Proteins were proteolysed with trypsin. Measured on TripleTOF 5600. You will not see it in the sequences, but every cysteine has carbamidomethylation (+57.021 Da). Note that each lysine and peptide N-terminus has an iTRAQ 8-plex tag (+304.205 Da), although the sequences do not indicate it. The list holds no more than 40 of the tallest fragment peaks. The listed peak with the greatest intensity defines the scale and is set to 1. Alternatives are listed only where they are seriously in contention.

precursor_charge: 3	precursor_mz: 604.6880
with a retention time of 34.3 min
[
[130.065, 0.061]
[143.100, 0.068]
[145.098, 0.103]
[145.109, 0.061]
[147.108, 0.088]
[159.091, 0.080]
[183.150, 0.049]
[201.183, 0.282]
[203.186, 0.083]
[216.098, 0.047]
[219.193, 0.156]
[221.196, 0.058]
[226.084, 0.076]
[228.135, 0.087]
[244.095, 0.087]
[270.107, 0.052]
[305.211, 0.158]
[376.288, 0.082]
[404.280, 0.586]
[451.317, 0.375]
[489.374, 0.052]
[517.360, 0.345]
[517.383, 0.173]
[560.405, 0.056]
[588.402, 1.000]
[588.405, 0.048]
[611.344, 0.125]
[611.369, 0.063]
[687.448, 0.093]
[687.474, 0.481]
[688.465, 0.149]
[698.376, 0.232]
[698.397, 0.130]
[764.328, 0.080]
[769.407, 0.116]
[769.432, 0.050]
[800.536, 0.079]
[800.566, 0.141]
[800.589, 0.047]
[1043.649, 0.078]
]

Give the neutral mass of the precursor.
1811.042 Da, the result of (m/z minus 1.00728) times 3.

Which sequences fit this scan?
#1 VLAVLNEASCK, very strong, 99%

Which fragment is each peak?
* 451.317 = y1
* 611.344 = y2
* 698.376 = y3
* 769.407 = y4
* 404.280 = b1
* 517.360 = b2
* 588.402 = b3
* 687.474 = b4
* 800.566 = b5
* 1043.649 = b7
* 376.288 = a1
* 489.374 = a2
* 560.405 = a3
* 228.135 = internal LN
* 305.211 = whole tag

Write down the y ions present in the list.
y1, y2, y3 and y4.